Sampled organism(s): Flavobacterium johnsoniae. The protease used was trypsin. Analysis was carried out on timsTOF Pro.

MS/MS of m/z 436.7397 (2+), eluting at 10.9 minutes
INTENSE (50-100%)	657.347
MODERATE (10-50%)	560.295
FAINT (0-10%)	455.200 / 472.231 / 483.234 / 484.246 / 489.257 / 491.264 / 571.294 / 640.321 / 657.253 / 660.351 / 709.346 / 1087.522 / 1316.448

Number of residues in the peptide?
The peptide has 7 residues.

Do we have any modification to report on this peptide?
No, nothing to report.

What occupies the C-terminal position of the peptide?
R, arginine.

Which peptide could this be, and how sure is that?
#1 SKPAWQR, 0.99

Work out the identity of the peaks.
489.26 y3 +WQR, 560.30 y4 +A, 657.35 y5 +P, 472.23 y3-NH3, 640.32 y5-NH3, 483.23 int PAWQ

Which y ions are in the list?
y3, y4 and y5.

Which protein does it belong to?
Zinc metalloprotease (SAMN05444388_101779, A0A1M5HB67), residues 96 to 102; number of other genes with the same peptide: 1.

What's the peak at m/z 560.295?
The peak at m/z 560.295 is the ion y4, which here means the last 4 residues (AWQR), charge 1+.